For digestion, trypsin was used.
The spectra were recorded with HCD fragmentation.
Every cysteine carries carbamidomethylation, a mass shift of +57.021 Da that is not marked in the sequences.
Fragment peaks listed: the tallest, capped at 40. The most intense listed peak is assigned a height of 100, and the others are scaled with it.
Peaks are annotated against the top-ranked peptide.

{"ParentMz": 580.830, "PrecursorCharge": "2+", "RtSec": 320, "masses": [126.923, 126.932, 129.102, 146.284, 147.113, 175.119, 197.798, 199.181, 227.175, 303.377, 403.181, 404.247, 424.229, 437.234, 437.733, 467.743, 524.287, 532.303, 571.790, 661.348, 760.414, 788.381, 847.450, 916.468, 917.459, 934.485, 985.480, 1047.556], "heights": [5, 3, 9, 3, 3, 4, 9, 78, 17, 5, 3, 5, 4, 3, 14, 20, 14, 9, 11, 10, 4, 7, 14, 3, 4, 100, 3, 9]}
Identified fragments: 147.113 y1, 404.247 y3, 532.303 y4, 661.348 y5, 760.414 y6, 847.450 y7, 424.229 y7(2+), 934.485 y8, 467.743 y8(2+), 1047.556 y9, 524.287 y9(2+), 227.175 b2, 129.102 y1-H2O, 916.468 y8-H2O, 917.459 y8-NH3, 199.181 a2, 403.181 SSVE internal
Peptide call: IISSVEQKEK (high, 99%)
Backbone bonds with an ion: 8 of 9
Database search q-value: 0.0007
Measured neutral mass: 1159.645 Da